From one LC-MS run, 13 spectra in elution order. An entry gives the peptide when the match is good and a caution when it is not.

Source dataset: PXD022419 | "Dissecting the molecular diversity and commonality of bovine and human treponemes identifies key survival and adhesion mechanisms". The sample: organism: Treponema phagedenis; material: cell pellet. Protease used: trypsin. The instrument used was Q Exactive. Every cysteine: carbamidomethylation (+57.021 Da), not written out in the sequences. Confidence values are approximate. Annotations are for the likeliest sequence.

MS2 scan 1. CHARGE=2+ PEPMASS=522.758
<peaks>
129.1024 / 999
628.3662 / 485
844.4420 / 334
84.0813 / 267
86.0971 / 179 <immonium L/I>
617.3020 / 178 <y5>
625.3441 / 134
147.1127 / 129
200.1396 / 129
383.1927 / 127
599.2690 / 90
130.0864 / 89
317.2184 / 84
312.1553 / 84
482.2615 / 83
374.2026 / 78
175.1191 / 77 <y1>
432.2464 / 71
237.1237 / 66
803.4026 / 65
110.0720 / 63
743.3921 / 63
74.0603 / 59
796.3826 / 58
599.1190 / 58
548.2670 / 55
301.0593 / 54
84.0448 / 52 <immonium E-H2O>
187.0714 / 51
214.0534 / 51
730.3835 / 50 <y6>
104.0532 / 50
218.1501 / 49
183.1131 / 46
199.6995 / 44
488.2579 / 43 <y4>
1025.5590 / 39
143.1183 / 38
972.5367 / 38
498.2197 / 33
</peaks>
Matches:
- ENAIENAQR [90%]
Probable co-eluting peptide: AKTDPVDAVK, 2+, precursor 522.29. Ions: y1 at 147.1127 | b2 at 200.1396 | y3 at 317.2184 | y4 at 432.2464 | y6 at 628.3662 | y7 at 743.3921 | y8 at 844.4420 | y9 at 972.5367

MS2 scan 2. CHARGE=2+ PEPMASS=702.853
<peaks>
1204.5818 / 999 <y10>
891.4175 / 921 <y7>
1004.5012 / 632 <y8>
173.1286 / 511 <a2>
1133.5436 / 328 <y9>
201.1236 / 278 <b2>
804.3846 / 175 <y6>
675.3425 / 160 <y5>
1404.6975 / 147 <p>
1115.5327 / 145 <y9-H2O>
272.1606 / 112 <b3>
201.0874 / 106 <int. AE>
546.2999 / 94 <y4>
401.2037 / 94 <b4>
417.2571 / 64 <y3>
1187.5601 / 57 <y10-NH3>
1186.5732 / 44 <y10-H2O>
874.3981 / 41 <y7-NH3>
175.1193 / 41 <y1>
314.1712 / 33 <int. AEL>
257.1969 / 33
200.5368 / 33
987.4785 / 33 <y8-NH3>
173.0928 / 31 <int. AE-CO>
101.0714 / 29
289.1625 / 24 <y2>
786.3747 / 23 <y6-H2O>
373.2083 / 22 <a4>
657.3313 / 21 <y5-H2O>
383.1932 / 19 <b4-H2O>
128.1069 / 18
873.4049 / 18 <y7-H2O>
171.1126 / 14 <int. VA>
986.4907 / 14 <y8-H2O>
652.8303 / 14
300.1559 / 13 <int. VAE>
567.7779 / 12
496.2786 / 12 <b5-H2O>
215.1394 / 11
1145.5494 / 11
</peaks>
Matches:
- TVAELSEEEKNR [99%]

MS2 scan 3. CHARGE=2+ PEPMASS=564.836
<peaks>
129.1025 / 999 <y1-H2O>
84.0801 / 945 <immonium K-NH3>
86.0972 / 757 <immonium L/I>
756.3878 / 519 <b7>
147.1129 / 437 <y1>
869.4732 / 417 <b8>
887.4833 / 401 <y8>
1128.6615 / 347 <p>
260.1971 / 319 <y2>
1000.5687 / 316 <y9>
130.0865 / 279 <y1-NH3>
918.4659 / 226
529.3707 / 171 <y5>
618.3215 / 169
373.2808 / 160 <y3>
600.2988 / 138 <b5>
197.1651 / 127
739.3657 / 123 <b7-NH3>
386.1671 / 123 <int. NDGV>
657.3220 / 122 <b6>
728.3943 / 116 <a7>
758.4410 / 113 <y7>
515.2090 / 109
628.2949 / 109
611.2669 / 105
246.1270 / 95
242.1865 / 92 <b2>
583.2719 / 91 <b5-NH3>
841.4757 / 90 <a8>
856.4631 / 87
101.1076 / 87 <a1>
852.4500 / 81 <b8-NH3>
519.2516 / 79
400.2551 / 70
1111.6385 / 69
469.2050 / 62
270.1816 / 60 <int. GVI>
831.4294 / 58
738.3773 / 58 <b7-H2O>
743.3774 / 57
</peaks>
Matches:
- KLENDGVILK [99%]

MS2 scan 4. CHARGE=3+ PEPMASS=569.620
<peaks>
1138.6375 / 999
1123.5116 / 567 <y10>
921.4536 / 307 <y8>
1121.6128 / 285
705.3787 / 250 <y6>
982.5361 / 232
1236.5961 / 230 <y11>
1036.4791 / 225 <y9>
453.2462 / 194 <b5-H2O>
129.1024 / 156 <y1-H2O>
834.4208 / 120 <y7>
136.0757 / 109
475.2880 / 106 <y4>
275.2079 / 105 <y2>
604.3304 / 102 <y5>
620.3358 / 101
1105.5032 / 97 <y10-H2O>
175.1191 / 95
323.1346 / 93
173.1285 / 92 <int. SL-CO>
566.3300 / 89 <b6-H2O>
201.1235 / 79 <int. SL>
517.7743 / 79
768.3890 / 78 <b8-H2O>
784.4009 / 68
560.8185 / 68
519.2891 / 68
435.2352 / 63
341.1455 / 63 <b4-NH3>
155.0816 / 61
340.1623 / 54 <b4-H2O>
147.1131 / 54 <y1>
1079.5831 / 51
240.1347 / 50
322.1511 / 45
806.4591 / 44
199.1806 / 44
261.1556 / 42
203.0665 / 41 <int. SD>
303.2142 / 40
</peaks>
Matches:
- QAASLLSDSETEAEKK [99%]

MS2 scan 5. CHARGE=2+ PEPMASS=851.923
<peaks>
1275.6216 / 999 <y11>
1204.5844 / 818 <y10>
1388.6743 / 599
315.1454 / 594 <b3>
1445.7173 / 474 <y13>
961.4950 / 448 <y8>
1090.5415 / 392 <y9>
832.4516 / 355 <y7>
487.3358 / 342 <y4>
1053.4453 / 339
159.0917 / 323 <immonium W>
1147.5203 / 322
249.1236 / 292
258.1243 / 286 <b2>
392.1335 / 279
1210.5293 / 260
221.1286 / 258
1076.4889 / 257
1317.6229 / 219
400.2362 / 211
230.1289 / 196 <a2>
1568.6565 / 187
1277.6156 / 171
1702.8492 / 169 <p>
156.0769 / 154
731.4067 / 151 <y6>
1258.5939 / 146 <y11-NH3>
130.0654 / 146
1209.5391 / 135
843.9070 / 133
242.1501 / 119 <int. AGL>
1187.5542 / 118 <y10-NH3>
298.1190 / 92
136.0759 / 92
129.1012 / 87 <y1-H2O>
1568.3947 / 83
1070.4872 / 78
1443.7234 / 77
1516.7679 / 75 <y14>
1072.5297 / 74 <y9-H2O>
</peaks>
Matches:
- WAGLANEETEDALRK [99%]

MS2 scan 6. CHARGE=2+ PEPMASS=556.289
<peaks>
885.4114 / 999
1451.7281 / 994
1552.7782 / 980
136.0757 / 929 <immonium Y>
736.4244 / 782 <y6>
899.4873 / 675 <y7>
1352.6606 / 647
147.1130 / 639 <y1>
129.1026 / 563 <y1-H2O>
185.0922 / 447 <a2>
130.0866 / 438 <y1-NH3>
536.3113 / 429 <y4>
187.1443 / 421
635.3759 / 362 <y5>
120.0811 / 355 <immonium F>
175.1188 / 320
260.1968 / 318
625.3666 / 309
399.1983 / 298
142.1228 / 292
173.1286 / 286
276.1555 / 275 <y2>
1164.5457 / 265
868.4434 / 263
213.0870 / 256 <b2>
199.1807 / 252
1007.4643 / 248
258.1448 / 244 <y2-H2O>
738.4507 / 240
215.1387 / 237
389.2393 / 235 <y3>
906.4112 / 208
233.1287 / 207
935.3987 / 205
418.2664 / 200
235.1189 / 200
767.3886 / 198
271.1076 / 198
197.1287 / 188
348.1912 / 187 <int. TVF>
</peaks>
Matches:
- DPYTVFIEK [99%]

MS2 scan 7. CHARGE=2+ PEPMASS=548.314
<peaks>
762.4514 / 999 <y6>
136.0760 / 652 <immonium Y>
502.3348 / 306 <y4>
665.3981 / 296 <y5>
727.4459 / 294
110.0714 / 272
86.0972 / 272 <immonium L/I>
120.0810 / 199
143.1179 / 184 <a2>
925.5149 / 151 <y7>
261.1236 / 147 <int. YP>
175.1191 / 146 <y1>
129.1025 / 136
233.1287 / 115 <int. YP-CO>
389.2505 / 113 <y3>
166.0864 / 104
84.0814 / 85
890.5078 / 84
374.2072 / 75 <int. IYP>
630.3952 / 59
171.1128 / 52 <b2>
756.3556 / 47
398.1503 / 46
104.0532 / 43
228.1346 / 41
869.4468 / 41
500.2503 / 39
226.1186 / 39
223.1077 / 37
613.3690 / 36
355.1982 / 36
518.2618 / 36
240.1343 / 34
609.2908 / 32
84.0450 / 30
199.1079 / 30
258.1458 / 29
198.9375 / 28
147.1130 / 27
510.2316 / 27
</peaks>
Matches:
- GIYPYILTR [99%]

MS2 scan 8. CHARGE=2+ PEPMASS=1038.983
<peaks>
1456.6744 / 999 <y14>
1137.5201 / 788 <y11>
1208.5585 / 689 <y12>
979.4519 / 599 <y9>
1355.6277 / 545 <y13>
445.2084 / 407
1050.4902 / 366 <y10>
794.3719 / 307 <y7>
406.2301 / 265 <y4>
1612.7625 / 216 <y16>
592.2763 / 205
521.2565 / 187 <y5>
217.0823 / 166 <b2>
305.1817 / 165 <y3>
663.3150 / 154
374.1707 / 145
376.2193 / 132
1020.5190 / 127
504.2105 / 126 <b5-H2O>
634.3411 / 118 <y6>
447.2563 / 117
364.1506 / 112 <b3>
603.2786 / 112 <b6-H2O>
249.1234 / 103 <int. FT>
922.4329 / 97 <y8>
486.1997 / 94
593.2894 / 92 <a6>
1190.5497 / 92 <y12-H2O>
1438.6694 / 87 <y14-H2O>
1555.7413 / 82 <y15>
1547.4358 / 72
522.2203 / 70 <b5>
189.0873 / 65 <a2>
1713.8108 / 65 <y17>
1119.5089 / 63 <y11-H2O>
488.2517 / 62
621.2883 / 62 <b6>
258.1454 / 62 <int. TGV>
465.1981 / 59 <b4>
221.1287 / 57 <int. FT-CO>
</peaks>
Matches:
- SEFTGVTFASAGQCLDTGTK [99%]

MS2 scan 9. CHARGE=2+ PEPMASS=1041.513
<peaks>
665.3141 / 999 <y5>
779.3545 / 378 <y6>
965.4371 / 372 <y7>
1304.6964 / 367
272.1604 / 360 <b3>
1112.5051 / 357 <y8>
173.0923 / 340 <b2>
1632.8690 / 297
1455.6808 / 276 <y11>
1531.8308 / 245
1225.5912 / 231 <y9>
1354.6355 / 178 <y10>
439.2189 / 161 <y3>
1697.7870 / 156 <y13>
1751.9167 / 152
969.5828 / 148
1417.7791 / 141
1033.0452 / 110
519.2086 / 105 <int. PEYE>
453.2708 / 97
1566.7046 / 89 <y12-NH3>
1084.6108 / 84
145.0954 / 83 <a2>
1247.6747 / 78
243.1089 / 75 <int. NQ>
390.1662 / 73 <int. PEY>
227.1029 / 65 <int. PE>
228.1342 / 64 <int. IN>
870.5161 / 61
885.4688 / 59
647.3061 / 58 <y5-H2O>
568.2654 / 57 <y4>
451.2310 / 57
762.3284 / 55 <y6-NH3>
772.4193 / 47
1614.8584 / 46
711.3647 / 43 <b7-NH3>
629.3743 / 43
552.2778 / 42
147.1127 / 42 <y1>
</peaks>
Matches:
- TAVINQTELFWNPEYEK [99%]
Probable co-eluting peptide: ELAHTNLGYDVLQNVLQR, 2+, precursor 1042.05. Ions: b4 at 451.2310 | b5 at 552.2778 | y5 at 629.3743 | y7 at 870.5161 | y8 at 969.5828 | y9 at 1084.6108 | y10 at 1247.6747 | y11 at 1304.6964 | y12 at 1417.7791 | y13 at 1531.8308 | y14 at 1632.8690

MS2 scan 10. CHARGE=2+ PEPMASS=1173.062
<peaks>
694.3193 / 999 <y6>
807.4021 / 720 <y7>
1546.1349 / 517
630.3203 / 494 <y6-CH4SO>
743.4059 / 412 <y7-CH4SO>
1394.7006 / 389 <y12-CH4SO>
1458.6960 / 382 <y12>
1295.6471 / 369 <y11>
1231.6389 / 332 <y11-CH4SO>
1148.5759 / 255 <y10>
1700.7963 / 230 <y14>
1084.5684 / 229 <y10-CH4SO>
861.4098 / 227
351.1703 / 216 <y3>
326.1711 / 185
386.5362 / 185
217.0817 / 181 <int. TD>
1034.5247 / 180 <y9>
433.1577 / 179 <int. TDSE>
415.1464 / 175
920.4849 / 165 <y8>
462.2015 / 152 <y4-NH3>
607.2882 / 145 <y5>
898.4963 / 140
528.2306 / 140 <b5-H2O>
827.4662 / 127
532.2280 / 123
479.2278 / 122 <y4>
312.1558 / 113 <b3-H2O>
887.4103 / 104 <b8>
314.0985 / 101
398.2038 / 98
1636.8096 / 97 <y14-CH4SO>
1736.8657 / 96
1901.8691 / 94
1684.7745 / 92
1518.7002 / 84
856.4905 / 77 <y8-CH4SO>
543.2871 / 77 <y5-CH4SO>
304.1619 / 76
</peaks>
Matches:
- ITDSEVNQYFNNILSQQM[Oxidation]GK [99%]

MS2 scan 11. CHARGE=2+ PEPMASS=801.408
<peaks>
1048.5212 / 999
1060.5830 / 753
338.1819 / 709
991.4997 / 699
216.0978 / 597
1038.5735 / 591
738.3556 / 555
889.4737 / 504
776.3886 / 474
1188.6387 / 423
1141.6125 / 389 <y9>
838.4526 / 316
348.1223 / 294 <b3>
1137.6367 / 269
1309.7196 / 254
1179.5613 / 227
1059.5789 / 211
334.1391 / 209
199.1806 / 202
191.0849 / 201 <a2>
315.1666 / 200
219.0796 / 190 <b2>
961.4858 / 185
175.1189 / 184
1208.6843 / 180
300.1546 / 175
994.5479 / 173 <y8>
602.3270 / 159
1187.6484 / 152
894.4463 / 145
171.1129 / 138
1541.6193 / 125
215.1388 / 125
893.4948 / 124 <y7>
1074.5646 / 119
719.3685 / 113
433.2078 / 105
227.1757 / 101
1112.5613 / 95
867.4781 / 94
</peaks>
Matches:
- SMEIFTYDEIILK [90%]
Probable co-eluting peptide: VAELQGILGASATVDR, 2+, precursor 800.44. Ions: b2 at 171.1129 | y1 at 175.1189 | b3 at 300.1546 | y7 at 719.3685 | y8 at 776.3886 | y9 at 889.4737 | y11 at 1059.5789

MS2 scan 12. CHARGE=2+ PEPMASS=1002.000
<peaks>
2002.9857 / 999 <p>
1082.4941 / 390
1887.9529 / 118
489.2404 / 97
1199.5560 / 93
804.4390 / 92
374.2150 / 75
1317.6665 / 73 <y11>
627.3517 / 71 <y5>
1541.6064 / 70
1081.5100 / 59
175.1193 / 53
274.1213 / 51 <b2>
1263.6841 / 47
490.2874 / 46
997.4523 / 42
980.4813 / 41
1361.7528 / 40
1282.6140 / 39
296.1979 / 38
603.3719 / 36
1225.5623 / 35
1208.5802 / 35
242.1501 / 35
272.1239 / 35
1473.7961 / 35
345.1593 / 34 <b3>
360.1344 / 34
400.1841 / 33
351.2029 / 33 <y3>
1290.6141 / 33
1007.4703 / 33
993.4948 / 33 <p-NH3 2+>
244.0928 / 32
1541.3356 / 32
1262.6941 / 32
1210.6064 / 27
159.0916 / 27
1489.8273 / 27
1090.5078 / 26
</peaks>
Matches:
- ICAQAAASDIDFIYLFGK [90%]
Probable co-eluting peptide: KTAEDYLGETVTEAVITVPAYFNDAQR, 3+, precursor 1001.17. Ions: y1 at 175.1193 | y3 at 374.2150 | y4 at 489.2404 | b9 at 1007.4703 | y9 at 1081.5100

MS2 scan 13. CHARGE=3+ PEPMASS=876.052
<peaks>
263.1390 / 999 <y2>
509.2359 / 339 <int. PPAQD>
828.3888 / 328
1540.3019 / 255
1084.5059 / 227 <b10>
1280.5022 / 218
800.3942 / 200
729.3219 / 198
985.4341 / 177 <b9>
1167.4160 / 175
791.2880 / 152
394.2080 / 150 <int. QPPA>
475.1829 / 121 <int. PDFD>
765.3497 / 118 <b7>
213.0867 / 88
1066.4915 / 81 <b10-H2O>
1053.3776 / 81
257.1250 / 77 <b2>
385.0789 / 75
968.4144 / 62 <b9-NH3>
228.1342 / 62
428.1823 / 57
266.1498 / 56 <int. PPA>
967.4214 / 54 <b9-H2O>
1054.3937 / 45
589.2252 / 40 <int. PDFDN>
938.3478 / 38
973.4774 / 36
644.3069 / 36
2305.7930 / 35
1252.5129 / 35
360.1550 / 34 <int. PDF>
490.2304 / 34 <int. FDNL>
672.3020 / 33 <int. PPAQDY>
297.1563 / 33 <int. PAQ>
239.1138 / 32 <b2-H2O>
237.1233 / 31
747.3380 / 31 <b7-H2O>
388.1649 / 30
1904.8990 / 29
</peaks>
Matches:
- QQPPAQDYGVPDFDNSDFDNLPF [60%]
- another sequence or form [40%]